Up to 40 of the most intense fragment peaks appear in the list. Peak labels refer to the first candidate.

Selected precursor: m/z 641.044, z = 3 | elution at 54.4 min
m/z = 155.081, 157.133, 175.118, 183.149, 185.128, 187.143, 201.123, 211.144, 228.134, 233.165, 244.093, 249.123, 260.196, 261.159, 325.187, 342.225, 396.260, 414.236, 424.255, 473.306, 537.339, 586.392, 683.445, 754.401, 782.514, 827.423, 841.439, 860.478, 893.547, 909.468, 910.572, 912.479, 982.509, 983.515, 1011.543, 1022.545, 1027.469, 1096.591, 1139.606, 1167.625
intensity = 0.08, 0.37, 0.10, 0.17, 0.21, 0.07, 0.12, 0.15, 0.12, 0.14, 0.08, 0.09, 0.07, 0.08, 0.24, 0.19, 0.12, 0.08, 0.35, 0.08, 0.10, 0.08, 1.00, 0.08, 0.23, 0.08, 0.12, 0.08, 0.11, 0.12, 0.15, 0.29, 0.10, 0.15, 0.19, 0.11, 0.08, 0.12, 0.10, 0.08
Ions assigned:
| m/z | ion |
|---|---|
| 157.133 | a2 |
| 183.149 | internal PL-CO |
| 185.128 | b2 |
| 211.144 | internal PL |
| 228.134 | internal VQ |
| 244.093 | internal QD |
| 260.196 | y2 |
| 325.187 | internal QVP |
| 342.225 | y6++ |
| 424.255 | internal VQVP |
| 473.306 | y4 |
| 537.339 | internal PLNVI |
| 586.392 | y5 |
| 683.445 | y6 |
| 782.514 | y7 |
| 841.439 | b8 |
| 860.478 | y16-NH3++ |
| 893.547 | y8-NH3 |
| 910.572 | y8 |
| 912.479 | b9 |
| 1011.543 | b10 |
| 1139.606 | b11 |
First choice: ALQDGLRSAVQVPLNVIK
Conf.: 99%
Modified residues: none; Elemental formula: C85H149N25O25; Intensity explained: 71%; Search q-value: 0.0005; Order not fixed by the main ion series: A1-L2, Q3-S8, N15-V16, I17-K18

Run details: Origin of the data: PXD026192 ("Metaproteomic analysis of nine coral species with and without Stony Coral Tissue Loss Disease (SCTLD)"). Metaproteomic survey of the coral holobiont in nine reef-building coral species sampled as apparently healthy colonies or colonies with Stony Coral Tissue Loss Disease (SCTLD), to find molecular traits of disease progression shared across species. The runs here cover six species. Sample details: organism: Meandrina meandrites; material: coral nubbin (tissue with skeleton). The peptides result from digestion with trypsin. The data come from Orbitrap Fusion Lumos.